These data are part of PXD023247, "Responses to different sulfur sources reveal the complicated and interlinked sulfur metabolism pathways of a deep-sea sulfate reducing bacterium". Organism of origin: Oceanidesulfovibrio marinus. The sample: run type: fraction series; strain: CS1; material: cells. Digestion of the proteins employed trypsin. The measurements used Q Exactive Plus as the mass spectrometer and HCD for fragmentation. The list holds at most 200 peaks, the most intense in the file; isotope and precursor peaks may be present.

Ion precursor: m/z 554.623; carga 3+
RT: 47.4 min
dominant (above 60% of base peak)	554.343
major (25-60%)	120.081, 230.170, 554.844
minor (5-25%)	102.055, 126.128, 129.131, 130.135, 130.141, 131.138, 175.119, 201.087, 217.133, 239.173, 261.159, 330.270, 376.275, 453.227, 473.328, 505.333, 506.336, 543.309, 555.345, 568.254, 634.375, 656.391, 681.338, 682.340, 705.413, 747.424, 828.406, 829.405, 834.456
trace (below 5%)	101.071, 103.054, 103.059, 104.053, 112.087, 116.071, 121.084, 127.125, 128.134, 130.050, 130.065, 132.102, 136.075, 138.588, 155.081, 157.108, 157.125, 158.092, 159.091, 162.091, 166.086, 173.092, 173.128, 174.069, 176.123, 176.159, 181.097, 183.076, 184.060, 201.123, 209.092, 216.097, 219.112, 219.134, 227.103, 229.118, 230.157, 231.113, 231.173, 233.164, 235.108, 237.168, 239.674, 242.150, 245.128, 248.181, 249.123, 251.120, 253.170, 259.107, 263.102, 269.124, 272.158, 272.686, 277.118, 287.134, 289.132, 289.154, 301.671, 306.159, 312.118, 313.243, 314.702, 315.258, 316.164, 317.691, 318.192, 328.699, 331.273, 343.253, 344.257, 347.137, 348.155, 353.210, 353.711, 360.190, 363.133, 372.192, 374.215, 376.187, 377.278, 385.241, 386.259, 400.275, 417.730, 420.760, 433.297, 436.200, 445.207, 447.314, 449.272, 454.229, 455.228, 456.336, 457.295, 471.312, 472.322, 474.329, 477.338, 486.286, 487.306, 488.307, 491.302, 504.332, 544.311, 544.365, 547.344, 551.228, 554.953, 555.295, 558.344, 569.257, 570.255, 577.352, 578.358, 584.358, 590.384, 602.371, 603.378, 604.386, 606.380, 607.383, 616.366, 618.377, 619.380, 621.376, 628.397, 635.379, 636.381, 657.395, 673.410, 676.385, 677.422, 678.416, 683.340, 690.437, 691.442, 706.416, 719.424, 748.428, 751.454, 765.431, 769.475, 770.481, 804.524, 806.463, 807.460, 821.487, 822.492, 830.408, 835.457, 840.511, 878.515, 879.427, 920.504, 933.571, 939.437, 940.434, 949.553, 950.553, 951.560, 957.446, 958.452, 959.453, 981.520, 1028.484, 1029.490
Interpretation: K[TMT6plex]FEAEFLDFMR
ID confidence: confident
Next best: none
Modified residues: a TMT 6/10/11-plex tag on K1
Elemental formula: C75[13C]4H117N16[15N]O20S
Intensity explained: 53%
Bonds covered: 9 of 10
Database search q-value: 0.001
Source protein: ATP synthase subunit alpha (atpA, A0A6P1ZNI9)
Residues: 455-465
Protein's organism: Oceanidesulfovibrio marinus
Fragment ions: 102.06 -> immonium E, 103.06 -> immonium E iso1, 104.05 -> immonium M, 112.09 -> immonium R-NH3, 120.08 -> immonium F, 121.08 -> immonium F iso1, 126.13 -> reporter, 127.13 -> reporter, 128.13 -> reporter, 129.13 -> reporter, 130.14 -> reporter, 130.14 -> reporter, 131.14 -> reporter, 157.11 -> y1-H2O, 158.09 -> y1-NH3, 173.09 -> EA-CO internal, 175.12 -> y1, 176.12 -> y1 iso1, 183.08 -> EA-H2O internal, 201.09 -> EA internal, 201.12 -> LD-CO internal, 229.12 -> LD internal, 230.17 -> cleaved tag, 231.17 -> cleaved tag iso1, 233.16 -> FL-CO internal, 235.11 -> DF-CO internal, 249.12 -> FE-CO internal, 253.17 -> b2²⁺, 259.11 -> FE-H2O internal, 261.16 -> FL internal, 263.10 -> DF internal, 277.12 -> FE internal, 289.13 -> y2-NH3, 306.16 -> y2, 317.69 -> b3²⁺, 318.19 -> b3²⁺ iso1, 330.27 -> a1, 331.27 -> a1 iso1, 348.16 -> FEA internal, 353.21 -> b4²⁺, 353.71 -> b4²⁺ iso1, 376.19 -> FLD internal, 417.73 -> b5²⁺, 436.20 -> y3-NH3, 453.23 -> y3, 454.23 -> y3 iso1, 477.34 -> a2, 505.33 -> b2, 506.34 -> b2 iso1, 551.23 -> y4-NH3, 568.25 -> y4, 569.26 -> y4 iso1, 606.38 -> a3, 607.38 -> a3 iso1, 616.37 -> b3-H2O, 634.38 -> b3, 635.38 -> b3 iso1, 636.38 -> b3 iso2, 681.34 -> y5, 682.34 -> y5 iso1, 683.34 -> y5 iso2, 705.41 -> b4, 706.42 -> b4 iso1, 806.46 -> a5, 807.46 -> a5 iso1, 828.41 -> y6, 829.41 -> y6 iso1, 830.41 -> y6 iso2, 834.46 -> b5, 835.46 -> b5 iso1, 939.44 -> y7-H2O, 940.43 -> y7-H2O iso1, 957.45 -> y7, 958.45 -> y7 iso1, 959.45 -> y7 iso2, 981.52 -> b6, 1028.48 -> y8, 1029.49 -> y8 iso1